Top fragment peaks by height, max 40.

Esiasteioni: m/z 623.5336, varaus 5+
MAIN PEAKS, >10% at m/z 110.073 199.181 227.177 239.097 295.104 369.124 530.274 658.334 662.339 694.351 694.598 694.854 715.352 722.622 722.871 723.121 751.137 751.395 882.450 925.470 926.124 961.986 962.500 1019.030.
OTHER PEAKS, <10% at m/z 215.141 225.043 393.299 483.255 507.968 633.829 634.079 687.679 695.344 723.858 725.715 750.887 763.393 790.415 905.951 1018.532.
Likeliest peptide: LLLENYEEYAARARLLTEIHGGAGGPSGR
How sure: 90%
Modifications: none | Calculated mass: 3112.6054 Da | Precursor mass error: +8.4 ppm | Backbone bonds with an ion: 7 of 28 | Protein: Ubiquitin-conjugating enzyme E2 S (UBE2S, Q16763) | Taxon: Homo sapiens
Marked peaks: immonium H at 110.073; a2 at 199.181; b2 at 227.177; y11++ at 483.255; y6 at 530.274; y8 at 658.334; y9 at 715.352; y25+++ at 882.450; y26+++ at 925.470

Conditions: Species of origin: Homo sapiens. Peptides were produced with trypsin as the protease. Peptide fragmentation: HCD.